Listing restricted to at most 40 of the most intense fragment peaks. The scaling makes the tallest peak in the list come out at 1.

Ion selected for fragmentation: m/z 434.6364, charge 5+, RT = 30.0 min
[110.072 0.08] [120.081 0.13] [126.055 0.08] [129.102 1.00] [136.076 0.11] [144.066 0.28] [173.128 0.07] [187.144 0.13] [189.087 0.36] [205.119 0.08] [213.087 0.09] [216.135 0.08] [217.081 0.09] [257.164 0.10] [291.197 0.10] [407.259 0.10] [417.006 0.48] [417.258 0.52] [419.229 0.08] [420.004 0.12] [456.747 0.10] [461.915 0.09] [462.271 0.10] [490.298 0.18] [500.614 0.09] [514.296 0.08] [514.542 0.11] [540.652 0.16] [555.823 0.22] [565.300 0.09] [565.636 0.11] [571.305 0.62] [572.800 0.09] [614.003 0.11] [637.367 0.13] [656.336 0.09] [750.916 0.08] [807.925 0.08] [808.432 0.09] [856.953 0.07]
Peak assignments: 490.30 (y4); 637.37 (y5); 572.80 (y9²⁺); 500.61 (y12³⁺); 807.93 (y13²⁺); 571.31 (y14³⁺); 614.00 (y15³⁺); 217.08 (b2); 129.10 (y1-H2O); 189.09 (a2); 120.08 (F immonium); 136.08 (Y immonium); 808.43 (y13²⁺ 13C)
Top hit: DTIKPDVQKSKEYFSKQK, probability 0.90
PTMs: none | Formula: C97H157N25O31 | Explained intensity: 45% | Cleavages seen: 8 of 17 | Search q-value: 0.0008 | Organism: Homo sapiens

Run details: The study's record names Escherichia coli and Homo sapiens. Sample details: strain: A549; material: cells. The peptides were analyzed without enzymatic digestion. Instrument: Orbitrap Exploris 480; fragmentation: HCD.